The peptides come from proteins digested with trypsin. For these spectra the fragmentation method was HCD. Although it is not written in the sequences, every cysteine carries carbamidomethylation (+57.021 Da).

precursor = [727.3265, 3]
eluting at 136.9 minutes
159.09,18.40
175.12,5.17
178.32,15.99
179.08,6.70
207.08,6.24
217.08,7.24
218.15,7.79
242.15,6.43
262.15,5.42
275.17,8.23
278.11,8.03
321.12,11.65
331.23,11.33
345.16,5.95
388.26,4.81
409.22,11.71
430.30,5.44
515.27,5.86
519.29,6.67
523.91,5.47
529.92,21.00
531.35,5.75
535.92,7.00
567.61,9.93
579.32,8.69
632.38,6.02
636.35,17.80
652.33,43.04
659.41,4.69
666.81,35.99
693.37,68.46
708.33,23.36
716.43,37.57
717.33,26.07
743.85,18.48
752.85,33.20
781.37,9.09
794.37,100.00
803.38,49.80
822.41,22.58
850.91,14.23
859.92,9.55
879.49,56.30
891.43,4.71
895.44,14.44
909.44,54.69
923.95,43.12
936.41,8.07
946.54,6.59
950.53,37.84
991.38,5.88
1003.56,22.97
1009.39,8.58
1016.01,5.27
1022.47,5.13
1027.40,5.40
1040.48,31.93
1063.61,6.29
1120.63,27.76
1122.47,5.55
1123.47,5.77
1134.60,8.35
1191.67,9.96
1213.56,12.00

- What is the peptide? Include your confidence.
  SAWTDYDTSIMSEGGGIFSR
Certainty: near certain, 99%

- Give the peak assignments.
  159.09 [imm(W)], 175.12 [y1], 262.15 [y2], 345.16 [b3], 409.22 [y3], 579.32 [y5], 636.35 [y6], 693.37 [y7], 822.41 [y8], 891.43 [y9-H2O], 909.44 [y9], 1009.39 [b9-H2O], 1022.47 [y10-H2O], 1027.40 [b9], 1040.48 [y10], 1122.47 [b10-H2O], 1123.47 [b10-H2O 13C]
Another precursor seems to contribute: RNPFHPFSSFDTATLAGLAYGQTVLAK [z=4] - 218.15 [y2], 331.23 [y3], 430.30 [y4], 515.27 [b4], 531.35 [y5], 652.33 [b5], 659.41 [y6], 716.43 [y7], 879.49 [y8], 950.53 [y9], 1063.61 [y10], 1120.63 [y11], 1191.67 [y12]